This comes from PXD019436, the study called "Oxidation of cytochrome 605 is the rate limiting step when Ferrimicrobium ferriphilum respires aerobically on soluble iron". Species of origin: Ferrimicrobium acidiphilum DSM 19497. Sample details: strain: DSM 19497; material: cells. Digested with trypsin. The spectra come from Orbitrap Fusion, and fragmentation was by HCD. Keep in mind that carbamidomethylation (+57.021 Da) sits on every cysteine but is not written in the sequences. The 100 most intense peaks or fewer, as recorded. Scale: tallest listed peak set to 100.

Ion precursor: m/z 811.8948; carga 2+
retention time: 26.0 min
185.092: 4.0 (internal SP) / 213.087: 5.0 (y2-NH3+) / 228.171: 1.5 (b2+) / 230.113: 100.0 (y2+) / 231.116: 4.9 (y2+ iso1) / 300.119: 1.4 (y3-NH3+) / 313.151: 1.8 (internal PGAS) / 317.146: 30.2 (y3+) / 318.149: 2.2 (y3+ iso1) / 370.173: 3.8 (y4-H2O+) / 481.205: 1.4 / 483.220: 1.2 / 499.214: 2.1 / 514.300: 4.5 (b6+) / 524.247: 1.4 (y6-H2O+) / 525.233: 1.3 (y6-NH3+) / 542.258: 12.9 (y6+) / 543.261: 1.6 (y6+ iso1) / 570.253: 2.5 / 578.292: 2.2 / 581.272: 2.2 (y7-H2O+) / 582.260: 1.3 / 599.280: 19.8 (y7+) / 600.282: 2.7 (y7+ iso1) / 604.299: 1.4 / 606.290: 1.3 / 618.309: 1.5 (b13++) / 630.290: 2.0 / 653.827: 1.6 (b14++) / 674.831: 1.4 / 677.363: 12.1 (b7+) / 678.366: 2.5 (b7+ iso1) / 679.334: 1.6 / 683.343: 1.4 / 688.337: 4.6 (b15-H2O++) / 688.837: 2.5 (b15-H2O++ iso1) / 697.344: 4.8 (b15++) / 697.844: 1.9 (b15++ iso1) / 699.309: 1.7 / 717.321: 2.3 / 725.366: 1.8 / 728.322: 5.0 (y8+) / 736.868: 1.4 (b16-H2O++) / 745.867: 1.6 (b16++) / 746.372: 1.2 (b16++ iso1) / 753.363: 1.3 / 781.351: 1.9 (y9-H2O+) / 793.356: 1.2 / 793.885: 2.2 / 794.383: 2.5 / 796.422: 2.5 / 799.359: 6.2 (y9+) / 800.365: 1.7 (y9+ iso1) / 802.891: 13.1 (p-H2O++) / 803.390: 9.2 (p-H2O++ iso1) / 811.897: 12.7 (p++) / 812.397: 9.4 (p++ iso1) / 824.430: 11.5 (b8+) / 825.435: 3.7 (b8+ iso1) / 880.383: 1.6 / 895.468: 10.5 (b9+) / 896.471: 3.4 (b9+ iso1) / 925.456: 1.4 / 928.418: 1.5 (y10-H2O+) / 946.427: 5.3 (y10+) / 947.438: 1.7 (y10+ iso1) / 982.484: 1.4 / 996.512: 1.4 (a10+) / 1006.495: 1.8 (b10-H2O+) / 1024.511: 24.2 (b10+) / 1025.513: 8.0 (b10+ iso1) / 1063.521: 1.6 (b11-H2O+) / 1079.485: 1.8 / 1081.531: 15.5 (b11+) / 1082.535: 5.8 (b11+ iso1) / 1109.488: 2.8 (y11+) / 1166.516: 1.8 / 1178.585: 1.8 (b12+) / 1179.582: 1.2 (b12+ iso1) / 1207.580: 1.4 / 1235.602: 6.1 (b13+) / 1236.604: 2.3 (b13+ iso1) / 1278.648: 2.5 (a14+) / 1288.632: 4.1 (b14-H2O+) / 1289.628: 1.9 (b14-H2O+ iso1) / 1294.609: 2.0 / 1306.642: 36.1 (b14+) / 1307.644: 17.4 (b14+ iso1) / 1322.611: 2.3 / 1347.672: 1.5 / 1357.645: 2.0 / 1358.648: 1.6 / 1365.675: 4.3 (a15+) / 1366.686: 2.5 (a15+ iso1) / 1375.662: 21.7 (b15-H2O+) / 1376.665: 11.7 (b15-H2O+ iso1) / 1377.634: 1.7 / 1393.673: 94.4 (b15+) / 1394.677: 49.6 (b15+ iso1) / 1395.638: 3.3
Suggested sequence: VKGGTAYFAEGPGASPN
Confidence in the match: very strong, 99%
Modified residues: none; Formula: C72H107N19O24; Mass error: +0.9 ppm; Cleavages seen: 12 of 16; Neutral mass: 1621.775 Da; Peptide ends: one end was not made by the enzyme; Residues the ladder does not order: V1-K2, G3-A6